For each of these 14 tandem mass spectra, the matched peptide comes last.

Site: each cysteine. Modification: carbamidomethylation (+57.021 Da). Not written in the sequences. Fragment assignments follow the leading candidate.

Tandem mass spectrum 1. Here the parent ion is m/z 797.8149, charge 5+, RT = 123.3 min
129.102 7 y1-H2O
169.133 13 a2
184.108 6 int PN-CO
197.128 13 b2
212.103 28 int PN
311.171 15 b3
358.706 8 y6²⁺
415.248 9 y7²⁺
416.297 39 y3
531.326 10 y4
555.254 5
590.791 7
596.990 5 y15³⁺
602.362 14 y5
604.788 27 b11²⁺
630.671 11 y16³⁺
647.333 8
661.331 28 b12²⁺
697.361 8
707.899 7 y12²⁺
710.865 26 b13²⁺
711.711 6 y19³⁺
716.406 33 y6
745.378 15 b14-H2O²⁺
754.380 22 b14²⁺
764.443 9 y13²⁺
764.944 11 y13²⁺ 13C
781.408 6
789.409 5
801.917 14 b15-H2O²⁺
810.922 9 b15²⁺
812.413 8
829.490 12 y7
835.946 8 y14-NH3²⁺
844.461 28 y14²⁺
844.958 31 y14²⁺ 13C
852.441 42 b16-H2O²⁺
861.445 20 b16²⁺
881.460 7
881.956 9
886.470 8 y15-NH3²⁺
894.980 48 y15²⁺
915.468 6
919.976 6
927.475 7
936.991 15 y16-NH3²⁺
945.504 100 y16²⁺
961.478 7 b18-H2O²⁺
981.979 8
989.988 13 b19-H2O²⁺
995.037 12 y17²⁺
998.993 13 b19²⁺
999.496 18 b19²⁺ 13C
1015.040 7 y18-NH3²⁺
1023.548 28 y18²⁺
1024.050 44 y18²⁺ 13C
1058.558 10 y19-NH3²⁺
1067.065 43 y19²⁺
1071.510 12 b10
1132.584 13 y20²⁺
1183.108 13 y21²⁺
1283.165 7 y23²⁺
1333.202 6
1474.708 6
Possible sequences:
- VPNPTYGDLNHLVSLTMSGVTTCLRFPGQLNADLRK, very strong, 98%

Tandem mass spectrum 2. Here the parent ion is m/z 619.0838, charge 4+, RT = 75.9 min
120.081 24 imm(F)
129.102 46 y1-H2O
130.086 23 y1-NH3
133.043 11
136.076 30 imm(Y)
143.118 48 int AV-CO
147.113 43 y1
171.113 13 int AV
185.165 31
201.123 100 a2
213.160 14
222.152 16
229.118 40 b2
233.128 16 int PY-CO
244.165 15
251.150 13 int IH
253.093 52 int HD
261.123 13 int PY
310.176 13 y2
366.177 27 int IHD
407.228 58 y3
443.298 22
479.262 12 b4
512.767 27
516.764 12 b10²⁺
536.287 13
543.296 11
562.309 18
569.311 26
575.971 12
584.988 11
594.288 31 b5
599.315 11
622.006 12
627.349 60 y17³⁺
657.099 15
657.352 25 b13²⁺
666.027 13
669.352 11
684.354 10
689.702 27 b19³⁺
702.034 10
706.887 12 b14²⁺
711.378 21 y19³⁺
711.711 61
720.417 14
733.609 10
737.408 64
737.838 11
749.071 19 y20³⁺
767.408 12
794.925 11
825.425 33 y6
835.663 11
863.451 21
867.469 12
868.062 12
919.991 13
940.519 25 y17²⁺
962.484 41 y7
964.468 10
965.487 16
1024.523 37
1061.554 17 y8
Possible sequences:
- DIIHDPGRGAPLAVVHFRDPYK, very strong, 99%
Taxon: Trichoplusia ni

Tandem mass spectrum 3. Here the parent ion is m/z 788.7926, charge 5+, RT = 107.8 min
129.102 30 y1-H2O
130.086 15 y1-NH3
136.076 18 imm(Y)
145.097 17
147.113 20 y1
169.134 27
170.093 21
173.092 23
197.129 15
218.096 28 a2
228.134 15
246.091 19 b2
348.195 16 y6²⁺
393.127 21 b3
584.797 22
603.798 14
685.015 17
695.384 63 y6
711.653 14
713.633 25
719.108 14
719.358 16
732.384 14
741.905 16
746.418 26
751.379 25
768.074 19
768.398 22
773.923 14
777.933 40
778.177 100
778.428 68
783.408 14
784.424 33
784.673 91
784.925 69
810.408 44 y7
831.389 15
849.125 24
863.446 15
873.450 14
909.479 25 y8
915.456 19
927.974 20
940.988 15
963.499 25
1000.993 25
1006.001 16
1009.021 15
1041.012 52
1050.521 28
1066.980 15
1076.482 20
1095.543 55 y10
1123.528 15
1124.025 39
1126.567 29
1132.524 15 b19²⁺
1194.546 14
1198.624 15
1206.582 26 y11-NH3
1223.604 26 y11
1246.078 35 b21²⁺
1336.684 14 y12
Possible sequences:
- NMM[Oxidation]VSLSPDRTNQHCYISILNIIQGEVDPSQVHK, strong, 85%
- anything else, very weak, 15%
Taxon: Trichoplusia ni

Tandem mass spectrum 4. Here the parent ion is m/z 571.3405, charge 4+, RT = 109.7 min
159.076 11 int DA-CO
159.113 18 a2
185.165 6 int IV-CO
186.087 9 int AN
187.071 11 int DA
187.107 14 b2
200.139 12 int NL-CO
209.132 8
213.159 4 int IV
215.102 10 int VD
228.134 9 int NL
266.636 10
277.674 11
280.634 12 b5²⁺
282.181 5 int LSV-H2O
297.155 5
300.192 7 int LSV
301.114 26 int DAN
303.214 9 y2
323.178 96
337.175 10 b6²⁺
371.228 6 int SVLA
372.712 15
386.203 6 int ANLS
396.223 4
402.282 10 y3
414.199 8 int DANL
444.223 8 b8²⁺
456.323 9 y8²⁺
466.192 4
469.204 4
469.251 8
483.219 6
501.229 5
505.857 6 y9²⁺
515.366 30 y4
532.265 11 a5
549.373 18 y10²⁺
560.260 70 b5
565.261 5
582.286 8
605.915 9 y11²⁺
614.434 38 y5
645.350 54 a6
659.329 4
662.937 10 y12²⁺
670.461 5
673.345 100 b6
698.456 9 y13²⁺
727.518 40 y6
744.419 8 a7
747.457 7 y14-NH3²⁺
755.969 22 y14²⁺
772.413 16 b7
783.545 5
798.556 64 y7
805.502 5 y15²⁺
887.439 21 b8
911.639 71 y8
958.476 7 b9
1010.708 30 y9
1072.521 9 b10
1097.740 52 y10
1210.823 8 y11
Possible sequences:
- SVRGCIVDANLSVLALVIVRK, very strong, 99%
Taxon: Trichoplusia ni

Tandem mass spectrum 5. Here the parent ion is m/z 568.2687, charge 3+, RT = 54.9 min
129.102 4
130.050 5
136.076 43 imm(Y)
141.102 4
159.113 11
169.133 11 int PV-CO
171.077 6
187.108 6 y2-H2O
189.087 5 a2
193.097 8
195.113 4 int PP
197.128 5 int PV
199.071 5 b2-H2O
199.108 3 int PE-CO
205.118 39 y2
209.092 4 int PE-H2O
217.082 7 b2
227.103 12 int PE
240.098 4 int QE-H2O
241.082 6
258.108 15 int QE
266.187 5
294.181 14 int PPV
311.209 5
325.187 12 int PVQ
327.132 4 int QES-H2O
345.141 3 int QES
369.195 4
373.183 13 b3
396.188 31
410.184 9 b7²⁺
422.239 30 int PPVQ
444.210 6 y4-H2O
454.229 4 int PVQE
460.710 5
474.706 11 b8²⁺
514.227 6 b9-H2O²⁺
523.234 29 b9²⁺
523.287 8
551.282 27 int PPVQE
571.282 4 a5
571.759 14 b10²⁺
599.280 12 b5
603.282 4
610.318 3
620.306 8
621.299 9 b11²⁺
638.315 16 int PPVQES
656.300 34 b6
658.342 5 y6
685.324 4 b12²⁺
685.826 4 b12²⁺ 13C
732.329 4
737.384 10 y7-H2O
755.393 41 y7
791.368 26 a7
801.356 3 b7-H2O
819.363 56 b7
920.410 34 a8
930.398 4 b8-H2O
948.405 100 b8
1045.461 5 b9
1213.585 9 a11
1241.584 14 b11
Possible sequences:
- SERPEGYEPPVQESV, very strong, 99%
Taxon: Trichoplusia ni

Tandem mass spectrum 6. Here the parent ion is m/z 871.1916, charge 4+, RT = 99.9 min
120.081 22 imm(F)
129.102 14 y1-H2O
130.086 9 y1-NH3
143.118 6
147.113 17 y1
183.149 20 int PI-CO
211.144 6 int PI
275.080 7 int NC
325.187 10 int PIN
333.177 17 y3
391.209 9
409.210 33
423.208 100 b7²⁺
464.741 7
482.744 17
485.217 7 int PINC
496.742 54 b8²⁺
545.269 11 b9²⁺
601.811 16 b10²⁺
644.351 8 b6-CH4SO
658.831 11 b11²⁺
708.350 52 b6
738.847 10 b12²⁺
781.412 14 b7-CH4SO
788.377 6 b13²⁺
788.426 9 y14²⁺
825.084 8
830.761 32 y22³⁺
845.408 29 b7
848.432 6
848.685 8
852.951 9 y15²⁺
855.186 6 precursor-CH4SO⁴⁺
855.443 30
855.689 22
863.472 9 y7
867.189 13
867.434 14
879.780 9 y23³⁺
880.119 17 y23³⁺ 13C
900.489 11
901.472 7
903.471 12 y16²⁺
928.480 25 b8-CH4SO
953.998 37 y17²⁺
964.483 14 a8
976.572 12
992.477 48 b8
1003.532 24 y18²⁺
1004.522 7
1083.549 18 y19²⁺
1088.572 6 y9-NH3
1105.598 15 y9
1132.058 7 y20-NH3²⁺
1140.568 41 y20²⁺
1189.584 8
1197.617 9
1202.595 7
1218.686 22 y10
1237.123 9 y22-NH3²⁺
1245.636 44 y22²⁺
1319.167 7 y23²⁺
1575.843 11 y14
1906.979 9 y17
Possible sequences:
- M[Oxidation]RAVYAHFPINCVTTEGNSVIEIRNFLGEK, very strong, 99%
Taxon: Trichoplusia ni

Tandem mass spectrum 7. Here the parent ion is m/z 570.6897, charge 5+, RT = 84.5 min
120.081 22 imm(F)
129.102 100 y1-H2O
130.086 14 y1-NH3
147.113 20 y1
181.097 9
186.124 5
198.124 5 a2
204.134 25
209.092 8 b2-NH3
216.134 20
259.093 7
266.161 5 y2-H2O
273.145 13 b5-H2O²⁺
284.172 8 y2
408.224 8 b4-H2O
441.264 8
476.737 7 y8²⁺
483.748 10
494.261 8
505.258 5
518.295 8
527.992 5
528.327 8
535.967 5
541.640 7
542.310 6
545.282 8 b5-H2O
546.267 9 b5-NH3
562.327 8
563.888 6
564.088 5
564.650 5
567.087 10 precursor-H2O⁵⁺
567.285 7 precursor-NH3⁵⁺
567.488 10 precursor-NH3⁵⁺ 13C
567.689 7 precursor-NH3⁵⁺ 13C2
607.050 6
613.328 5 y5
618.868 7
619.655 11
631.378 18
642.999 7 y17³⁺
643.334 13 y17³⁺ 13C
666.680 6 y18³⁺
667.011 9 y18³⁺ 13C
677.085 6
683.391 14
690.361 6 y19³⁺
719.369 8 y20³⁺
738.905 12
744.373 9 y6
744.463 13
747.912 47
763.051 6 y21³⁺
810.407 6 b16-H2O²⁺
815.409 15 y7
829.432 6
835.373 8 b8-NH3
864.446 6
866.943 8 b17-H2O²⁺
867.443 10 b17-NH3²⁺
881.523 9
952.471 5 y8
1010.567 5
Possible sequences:
- QPSLHMSAAAASRDITLFHAMDTLHK, strong, 90%
Taxon: Trichoplusia ni

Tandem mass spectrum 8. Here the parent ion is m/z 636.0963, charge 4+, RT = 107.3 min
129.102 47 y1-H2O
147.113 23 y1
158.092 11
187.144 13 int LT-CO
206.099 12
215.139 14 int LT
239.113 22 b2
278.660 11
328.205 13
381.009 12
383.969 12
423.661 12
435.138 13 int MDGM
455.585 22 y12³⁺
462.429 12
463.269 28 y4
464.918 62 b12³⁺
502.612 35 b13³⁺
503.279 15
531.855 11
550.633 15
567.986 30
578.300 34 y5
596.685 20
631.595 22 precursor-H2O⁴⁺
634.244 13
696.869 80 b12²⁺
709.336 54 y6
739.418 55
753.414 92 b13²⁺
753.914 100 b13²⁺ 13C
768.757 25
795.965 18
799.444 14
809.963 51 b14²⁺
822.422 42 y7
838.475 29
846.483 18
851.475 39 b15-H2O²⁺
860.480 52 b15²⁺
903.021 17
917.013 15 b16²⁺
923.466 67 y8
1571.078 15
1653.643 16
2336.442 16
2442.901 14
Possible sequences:
- THGEVERRIVSQLLTLMDGMKK, strong, 90%
Taxon: Trichoplusia ni

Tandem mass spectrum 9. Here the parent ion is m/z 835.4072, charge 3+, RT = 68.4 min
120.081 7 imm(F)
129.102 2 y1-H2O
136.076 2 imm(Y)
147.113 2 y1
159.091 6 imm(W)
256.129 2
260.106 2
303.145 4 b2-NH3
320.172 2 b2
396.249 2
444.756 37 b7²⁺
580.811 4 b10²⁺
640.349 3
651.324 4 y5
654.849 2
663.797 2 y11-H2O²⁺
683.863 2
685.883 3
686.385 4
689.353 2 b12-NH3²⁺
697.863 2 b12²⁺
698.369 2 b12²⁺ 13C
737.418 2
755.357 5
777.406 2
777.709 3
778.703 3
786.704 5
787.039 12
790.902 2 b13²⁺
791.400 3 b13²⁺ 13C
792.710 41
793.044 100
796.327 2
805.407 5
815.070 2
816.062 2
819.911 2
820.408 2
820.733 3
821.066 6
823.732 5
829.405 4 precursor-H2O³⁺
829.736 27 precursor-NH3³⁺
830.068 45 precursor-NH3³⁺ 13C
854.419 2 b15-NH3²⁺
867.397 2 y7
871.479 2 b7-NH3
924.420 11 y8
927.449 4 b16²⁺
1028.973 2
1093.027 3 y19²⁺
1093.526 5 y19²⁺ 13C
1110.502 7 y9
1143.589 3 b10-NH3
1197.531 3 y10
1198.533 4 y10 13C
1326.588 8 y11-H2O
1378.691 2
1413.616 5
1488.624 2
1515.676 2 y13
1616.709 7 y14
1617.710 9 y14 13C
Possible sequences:
- YRALRLDTGNFSWGSECSTRK, very strong, 99%

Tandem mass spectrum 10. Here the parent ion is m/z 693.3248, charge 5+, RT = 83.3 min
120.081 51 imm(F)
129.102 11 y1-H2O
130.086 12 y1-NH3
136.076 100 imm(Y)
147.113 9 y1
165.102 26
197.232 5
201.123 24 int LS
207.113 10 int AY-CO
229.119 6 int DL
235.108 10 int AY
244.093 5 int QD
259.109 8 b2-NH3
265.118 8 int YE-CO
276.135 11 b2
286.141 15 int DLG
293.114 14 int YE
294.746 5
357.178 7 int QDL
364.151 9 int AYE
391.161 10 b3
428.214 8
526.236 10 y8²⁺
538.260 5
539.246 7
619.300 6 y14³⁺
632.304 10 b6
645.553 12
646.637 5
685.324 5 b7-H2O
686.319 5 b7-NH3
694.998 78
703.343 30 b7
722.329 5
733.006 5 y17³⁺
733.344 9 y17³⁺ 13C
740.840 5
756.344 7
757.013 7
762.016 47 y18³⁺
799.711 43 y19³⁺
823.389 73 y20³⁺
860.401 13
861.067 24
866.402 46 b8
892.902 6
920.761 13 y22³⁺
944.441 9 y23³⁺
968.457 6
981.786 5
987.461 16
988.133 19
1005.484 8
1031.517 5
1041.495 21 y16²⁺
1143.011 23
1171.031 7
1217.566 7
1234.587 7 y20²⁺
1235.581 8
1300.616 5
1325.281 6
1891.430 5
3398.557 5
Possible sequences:
- FQDLGAAYEALSDPEKRELYDRCGEECLK, strong, 90%
Taxon: Trichoplusia ni

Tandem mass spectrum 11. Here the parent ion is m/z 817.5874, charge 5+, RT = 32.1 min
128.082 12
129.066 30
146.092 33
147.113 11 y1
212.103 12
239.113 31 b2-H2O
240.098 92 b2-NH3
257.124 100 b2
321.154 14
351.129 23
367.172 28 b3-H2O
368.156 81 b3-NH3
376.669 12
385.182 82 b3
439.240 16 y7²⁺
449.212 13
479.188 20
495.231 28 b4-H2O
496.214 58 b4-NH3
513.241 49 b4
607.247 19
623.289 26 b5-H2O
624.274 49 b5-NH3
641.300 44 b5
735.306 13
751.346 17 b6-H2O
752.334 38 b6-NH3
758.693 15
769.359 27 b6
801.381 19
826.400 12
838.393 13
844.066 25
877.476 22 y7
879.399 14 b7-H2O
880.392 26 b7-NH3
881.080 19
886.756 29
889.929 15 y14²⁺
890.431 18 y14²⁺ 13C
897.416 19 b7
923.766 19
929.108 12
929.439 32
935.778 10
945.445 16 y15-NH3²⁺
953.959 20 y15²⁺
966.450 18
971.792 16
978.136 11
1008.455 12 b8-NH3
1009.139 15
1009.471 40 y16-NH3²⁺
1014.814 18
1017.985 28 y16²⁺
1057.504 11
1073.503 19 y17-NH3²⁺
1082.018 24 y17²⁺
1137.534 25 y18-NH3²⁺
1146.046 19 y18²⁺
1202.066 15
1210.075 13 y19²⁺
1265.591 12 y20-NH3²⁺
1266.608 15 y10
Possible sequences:
- QQQQQQQQQQQQQQQQQQQQQQHHDLRMMAQK, strong, 90%
Taxon: Trichoplusia ni

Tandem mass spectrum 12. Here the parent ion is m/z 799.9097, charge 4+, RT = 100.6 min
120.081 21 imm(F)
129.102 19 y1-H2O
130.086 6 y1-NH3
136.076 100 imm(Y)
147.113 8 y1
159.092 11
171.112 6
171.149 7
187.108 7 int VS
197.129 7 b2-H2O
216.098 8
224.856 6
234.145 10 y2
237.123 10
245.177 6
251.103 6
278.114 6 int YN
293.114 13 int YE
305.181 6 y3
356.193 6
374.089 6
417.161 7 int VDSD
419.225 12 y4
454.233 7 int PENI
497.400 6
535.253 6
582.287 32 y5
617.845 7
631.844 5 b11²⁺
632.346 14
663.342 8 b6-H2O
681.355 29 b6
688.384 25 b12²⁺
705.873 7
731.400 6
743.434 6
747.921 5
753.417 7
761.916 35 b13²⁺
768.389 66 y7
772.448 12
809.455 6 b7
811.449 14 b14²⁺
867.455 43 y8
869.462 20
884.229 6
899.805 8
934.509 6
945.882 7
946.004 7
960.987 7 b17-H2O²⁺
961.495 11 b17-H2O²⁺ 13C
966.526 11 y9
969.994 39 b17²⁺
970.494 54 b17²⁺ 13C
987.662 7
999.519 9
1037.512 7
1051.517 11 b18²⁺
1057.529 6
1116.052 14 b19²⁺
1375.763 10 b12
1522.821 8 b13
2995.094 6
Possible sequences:
- LTHTDLKPENILFVDSDYEVVSVYNASK, very strong, 99%
Taxon: Trichoplusia ni

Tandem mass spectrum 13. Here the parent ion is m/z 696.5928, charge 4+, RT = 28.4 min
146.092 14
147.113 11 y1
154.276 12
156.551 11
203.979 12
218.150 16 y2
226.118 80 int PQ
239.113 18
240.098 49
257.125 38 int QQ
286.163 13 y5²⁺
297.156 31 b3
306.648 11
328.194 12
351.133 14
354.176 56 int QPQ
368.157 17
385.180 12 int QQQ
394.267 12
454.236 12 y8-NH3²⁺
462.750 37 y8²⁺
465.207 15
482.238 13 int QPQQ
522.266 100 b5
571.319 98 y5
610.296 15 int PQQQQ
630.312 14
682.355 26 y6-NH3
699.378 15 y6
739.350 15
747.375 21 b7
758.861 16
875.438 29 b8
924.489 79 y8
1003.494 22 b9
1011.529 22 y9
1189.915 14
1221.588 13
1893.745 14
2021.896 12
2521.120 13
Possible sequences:
- APQPQPQQQQQQEQQSPQQPQQAK, strong, 90%
Taxon: Trichoplusia ni

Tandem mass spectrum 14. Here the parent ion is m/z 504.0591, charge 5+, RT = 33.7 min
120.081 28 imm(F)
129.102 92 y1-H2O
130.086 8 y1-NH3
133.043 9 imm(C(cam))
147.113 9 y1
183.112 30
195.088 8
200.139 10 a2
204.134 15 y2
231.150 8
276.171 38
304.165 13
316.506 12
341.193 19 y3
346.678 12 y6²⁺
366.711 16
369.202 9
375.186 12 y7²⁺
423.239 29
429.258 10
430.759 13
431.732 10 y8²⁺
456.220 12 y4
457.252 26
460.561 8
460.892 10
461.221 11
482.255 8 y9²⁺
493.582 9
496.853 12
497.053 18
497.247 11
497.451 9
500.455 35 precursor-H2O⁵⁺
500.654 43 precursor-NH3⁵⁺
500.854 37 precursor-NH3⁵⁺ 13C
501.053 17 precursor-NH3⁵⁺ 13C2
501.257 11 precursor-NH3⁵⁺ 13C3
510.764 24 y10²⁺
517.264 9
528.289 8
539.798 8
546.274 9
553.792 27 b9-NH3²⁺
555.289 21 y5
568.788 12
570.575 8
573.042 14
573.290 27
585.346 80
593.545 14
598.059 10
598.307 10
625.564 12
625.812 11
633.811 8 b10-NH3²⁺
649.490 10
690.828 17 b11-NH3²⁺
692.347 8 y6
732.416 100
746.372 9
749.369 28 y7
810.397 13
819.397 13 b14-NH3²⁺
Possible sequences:
- QVFERTKPHCNVGTIGHVDHGK, strong, 90%
Taxon: Trichoplusia ni

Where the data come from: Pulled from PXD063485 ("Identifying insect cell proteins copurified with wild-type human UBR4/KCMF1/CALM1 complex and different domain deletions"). The analysed material came from Trichoplusia ni. Sample conditions: strain: High Five cells; material: purified recombinant human UBR4/KCMF1/CALM1 complex with copurified insect proteins; extract: HisTrap affinity and size-exclusion purification. Protein digestion was performed with trypsin. The spectra come from Orbitrap Exploris 480, and fragmentation was by HCD.